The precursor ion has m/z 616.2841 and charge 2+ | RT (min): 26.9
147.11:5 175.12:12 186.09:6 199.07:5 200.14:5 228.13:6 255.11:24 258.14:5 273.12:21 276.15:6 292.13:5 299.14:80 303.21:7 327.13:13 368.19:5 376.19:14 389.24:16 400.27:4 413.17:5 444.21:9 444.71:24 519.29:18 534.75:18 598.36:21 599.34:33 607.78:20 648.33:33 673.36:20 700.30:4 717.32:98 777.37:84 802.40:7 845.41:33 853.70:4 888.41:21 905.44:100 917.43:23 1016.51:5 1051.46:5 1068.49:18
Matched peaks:
| m/z | ion |
|---|---|
| 147.11 | y1 |
| 303.21 | y2 |
| 519.29 | y4 |
| 648.33 | y5 |
| 777.37 | y6 |
| 905.44 | y7 |
| 1068.49 | y8 |
| 534.75 | y8++ |
| 327.13 | b2 |
| 888.41 | y7-NH3 |
| 444.21 | y7-H2O++ |
| 444.71 | y7-NH3++ |
| 1051.46 | y8-NH3 |
| 299.14 | a2 |
| 292.13 | int. YQ |
Ranked matches: {"YYQEESERK": "99%"}
PTMs: none
Formula: C53H78N14O20
Precursor mass error: +1.6 ppm
Explained intensity: 52%
Backbone bonds with an ion: 7 of 8
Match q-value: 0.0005
Measured neutral mass: 1230.554 Da

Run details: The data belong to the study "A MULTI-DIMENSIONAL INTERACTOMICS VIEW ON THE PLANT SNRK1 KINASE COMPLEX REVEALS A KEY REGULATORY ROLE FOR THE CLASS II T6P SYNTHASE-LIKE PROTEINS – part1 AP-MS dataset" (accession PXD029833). Derived from Arabidopsis thaliana. The digesting enzyme was trypsin.